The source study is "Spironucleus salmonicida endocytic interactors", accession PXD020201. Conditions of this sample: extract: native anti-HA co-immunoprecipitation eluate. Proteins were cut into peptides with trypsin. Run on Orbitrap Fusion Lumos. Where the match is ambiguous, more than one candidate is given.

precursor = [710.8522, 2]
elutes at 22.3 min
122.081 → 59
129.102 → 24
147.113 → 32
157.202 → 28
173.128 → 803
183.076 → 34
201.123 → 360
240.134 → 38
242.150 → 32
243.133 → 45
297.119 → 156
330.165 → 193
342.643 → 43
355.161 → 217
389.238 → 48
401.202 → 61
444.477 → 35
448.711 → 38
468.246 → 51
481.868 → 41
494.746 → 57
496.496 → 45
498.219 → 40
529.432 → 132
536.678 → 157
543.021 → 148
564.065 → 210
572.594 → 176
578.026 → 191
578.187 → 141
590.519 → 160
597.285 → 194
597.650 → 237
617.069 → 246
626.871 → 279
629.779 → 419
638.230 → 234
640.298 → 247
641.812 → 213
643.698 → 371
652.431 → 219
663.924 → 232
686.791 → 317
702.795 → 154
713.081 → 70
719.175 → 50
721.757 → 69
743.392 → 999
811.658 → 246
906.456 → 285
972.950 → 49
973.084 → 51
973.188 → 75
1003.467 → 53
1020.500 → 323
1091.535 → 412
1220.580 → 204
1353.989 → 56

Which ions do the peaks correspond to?
ion	m/z
y1 +K	147.113
y3 +LE	389.238
y6 +PEQ	743.392
y7 +Y	906.456
y8 +N	1020.500
y9 +A	1091.535
y10 +E	1220.580
b2 +SL	201.123
b3 +E	330.165
b4 +A	401.202
y1-H2O	129.102
y8-NH3	1003.467
b5-NH3	498.219
a2	173.128
PEQ internal	355.161
PEQL internal	468.246
PEQLE internal	597.285

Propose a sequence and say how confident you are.
SLEANYPEQLEK (99%)

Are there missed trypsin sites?
Missed cleavages: none.

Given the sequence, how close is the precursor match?
The calculated value is m/z 710.8514, and the resulting error is +1.2 ppm.

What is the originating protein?
Dynein heavy chain (SS50377_17728, V6LDY3), residues 1190 to 1201.